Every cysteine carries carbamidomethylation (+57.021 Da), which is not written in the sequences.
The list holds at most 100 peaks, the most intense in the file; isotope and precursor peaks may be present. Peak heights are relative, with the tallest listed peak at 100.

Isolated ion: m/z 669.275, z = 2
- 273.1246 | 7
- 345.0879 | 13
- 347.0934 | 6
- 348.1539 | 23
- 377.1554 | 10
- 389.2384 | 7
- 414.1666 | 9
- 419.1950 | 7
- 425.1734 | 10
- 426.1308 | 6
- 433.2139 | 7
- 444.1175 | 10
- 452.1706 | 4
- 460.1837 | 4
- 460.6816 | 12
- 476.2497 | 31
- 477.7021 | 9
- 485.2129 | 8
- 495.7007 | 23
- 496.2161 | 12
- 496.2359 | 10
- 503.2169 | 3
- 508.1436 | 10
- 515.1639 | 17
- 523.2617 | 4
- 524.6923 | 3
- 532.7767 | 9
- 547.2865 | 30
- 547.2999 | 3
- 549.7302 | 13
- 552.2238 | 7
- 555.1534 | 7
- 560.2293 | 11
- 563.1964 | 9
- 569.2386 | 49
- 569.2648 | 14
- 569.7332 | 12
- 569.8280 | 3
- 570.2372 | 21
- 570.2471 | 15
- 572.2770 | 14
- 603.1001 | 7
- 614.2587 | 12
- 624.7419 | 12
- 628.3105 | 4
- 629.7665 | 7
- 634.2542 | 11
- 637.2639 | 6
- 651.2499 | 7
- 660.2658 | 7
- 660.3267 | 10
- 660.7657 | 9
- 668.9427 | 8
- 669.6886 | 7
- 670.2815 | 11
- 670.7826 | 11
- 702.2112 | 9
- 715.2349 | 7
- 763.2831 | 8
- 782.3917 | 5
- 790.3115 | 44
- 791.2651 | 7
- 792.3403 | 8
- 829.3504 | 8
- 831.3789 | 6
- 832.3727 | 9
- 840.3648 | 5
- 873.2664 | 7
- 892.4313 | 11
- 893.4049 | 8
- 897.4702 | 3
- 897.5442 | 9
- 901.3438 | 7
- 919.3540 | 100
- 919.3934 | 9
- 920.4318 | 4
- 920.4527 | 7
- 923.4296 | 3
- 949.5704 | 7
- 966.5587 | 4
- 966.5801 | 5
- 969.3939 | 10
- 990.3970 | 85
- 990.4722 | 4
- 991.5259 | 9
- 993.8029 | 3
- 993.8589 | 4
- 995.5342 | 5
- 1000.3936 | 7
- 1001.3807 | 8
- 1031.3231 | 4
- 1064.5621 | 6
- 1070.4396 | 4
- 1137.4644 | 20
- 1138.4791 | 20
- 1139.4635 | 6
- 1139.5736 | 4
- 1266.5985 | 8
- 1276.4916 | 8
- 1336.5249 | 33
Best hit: AEFAEY(ph)ASVDR 99%
Modified residues: phosphorylation on Y6
Formula: C55H81N14O23P
Monoisotopic mass: 1336.5337 Da
Intensity explained: 42%
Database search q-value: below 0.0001
Assigned peaks: [(273.1246, "y2-17"), (348.1539, "b3"), (419.1950, "b4"), (444.1175, "int(AEY(ph))"), (460.1837, "y7^2"), (476.2497, "y4"), (495.7007, "y8^2"), (547.2865, "y5"), (560.2293, "y9-18^2"), (569.2386, "y9^2"), (624.7419, "y10-18^2"), (660.2658, "parent-18^2"), (660.7657, "parent-17^2"), (790.3115, "y6"), (791.2651, "b6"), (901.3438, "y7-18"), (919.3540, "y7"), (990.3970, "y8"), (1137.4644, "y9")]

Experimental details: The sample analysed here came from Homo sapiens. Lysate digested with EasyPep Mini kit; phosphopeptides enriched with High-Select TiO2 kit; LC-MS/MS. The sample: strain: HEK293T; material: cell lysate; extract: TiO2 phosphopeptide enrichment. The digest was prepared with trypsin.